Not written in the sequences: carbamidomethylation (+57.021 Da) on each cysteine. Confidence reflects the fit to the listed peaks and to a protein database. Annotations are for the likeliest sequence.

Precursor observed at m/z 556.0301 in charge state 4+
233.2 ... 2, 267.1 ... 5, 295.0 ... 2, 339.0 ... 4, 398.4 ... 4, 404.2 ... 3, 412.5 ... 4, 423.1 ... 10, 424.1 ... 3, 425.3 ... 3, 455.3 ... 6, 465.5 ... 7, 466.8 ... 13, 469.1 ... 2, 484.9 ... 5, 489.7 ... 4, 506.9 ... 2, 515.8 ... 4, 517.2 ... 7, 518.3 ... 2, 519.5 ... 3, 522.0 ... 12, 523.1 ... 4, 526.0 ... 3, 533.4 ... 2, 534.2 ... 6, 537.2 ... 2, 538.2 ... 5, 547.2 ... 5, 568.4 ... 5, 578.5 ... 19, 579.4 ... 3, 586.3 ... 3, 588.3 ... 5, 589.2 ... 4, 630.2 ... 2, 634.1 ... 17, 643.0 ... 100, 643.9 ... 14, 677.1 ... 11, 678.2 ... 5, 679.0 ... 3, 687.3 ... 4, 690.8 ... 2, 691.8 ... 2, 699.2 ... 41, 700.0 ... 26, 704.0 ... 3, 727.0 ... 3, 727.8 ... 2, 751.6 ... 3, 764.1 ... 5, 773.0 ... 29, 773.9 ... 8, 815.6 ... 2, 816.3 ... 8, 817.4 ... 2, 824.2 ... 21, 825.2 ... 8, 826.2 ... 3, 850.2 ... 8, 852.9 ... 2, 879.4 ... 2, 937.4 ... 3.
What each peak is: y9++ (522.0), y10++ (578.5), y11++ (643.0), y12++ (699.2), y12+++ (466.8), y13++ (773.0), y14++ (852.9), b3 (404.2), b4 (517.2), b5 (677.1), b6 (824.2), b7 (937.4), y11-H2O+++ or y11-NH3+++ (423.1), y11-H2O++ or y11-NH3++ (634.1), b4 13C (518.3), b5 13C (678.2), b6 13C (825.2)
Peptide call: KDCLCFIEIIVHKDDTSK
Assignment confidence: fairly confident
Modified residues: only the fixed ones
Elemental formula: C96H157N25O31S2
Theoretical neutral mass: 2220.0919 Da
Precursor error: -0.3 ppm
Bonds covered: 7 of 17
Measured neutral mass: 2220.091 Da
Residues whose order the peaks leave open: K1-C3, I10-K18

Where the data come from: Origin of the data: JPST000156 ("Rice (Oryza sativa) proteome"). The origin of the sample is Oryza sativa. The sample: material: undifferentiated cultured cells; extract: tryptic digest. The peptides result from digestion with trypsin. The spectra were recorded on LTQ Orbitrap. Low-resolution MS/MS; allow 0.5 m/z on fragment masses.